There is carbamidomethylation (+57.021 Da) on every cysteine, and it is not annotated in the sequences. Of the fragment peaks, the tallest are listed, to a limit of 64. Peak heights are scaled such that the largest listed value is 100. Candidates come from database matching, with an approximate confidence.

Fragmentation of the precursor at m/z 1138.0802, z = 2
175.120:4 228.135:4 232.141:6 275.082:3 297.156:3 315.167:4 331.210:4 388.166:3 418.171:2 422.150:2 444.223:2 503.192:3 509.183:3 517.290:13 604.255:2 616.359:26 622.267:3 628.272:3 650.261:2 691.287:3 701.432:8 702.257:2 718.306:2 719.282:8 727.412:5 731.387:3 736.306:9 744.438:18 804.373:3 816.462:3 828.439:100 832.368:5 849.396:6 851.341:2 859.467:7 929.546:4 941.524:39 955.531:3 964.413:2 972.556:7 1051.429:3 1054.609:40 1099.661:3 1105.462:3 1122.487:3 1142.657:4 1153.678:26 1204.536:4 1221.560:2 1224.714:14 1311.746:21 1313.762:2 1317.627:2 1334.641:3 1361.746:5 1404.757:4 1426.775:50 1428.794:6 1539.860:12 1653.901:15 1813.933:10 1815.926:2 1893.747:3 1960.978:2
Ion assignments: 175.12 y1 +R, 232.14 y2 +G, 331.21 y3 +V, 517.29 y4 +W, 616.36 y5 +V, 731.39 y6 +D, 828.44 y7 +P, 941.52 y8 +L, 1054.61 y9 +L, 1153.68 y10 +V, 1224.71 y11 +A, 1311.75 y12 +S, 1426.78 y13 +D, 1539.86 y14 +I, 1653.90 y15 +N, 1813.93 y16 +C, 228.14 b2 +IN, 315.17 b3 +S, 622.27 b5 +FC, 736.31 b6 +N, 849.40 b7 +I, 1122.49 b10 +DSA, 1221.56 b11 +V, 1334.64 b12 +L, 297.16 b3-H2O, 444.22 b4-H2O, 604.26 b5-H2O, 718.31 b6-H2O, 719.28 b6-NH3, 832.37 b7-NH3, 1105.46 b10-NH3, 1204.54 b11-NH3, 1317.63 b12-NH3, 275.08 internal CN, 388.17 internal CNI, 422.15 internal FCN, 503.19 internal CNID, 509.18 internal NSFC
Peptide matches:
#1 INSFCNIDSAVLLPDVWVGR, 99%
Modified residues: only the fixed ones
Molecular formula: C102H159N27O30S
Mass error: -0.4 ppm
Backbone bonds with an ion: 18 of 19
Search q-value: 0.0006
Observed mass: 2274.146 Da
Residues the ladder does not order: I1-N2

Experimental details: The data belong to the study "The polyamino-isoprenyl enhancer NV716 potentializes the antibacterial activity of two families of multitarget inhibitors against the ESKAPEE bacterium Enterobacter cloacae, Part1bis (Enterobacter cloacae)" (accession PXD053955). Source species: Enterobacter cloacae. Experimental condition: strain: ATCC 23355; material: cell lysate; extract: streptavidin enrichment of click-labelled proteins. The enzyme used for digestion was trypsin. Instrument of acquisition: Q Exactive Plus. Charge deconvolution was applied to those fragments whose charge was readable.